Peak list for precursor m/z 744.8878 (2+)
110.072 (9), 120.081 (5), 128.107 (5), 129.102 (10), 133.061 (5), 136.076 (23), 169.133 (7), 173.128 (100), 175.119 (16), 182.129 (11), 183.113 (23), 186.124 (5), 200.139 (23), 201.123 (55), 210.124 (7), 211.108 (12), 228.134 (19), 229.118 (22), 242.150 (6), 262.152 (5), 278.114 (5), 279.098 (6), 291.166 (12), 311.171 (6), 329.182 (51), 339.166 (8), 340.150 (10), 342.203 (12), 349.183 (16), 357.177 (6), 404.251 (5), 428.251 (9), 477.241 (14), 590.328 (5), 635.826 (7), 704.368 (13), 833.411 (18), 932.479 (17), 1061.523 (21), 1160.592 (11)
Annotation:
- 175.12: y1
- 262.15: y2
- 349.18: y3
- 477.24: y4
- 590.33: y5
- 704.37: y6
- 833.41: y7
- 932.48: y8
- 1061.52: y9
- 1160.59: y10
- 201.12: b2
- 329.18: b3
- 428.25: b4
- 635.83: y11-18^2
- 183.11: b2-18
- 311.17: b3-18
- 173.13: a2
- 200.14: int QV-28
- 211.11: int VE-18
- 228.13: int QV
- 229.12: int VE
- 242.15: int IQ
- 339.17: int QVE-18
- 357.18: int QVE
Best candidate: SIQVEVENLQSSR, probability 0.99
Molecular formula: C61H105N19O24
Matched intensity: 78%
Backbone bonds with an ion: 11 of 12
Neutral mass: 1487.761 Da
Order not fixed by the main ion series: S1-I2

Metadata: The sample material stems from Vibrio anguillarum. Protein digestion was performed with trypsin. The peptide ions were fragmented by HCD; the mass spectrometer was Q Exactive.